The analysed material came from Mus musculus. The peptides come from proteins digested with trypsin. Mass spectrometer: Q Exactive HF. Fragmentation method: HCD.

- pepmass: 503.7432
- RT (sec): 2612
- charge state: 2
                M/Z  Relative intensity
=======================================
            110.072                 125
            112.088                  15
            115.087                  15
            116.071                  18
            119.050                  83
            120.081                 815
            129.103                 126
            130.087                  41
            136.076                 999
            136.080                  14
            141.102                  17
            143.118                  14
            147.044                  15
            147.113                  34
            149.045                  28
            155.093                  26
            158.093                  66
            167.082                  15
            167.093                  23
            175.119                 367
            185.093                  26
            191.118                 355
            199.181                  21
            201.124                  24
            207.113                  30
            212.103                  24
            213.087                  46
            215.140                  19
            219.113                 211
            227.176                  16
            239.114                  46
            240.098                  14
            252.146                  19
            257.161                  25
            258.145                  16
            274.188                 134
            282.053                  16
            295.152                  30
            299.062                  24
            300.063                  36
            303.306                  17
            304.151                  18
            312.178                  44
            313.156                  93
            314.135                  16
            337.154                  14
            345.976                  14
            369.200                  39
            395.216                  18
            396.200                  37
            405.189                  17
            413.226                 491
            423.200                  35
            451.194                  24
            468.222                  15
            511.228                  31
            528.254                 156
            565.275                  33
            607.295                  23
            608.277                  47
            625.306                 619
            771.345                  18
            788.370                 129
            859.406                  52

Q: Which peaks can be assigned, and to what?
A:
110.07,imm(H)
112.09,imm(R-NH3)
120.08,imm(F)
136.08,imm(Y)
158.09,y1-NH3
175.12,y1
185.09,PD-CO internal
191.12,a2
213.09,PD internal
219.11,b2
239.11,TH internal
295.15,y2-NH3
304.15,y5-H2O++
312.18,y2
313.16,y5++
314.14,PDT internal
395.22,y3-H2O
396.20,y3-NH3
413.23,y3
451.19,PDTH internal
511.23,y4-NH3
528.25,y4
607.30,y5-H2O
608.28,y5-NH3
625.31,y5
771.35,y6-NH3
788.37,y6
859.41,y7

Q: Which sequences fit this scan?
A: FAYPDTHR
Assignment confidence: 99%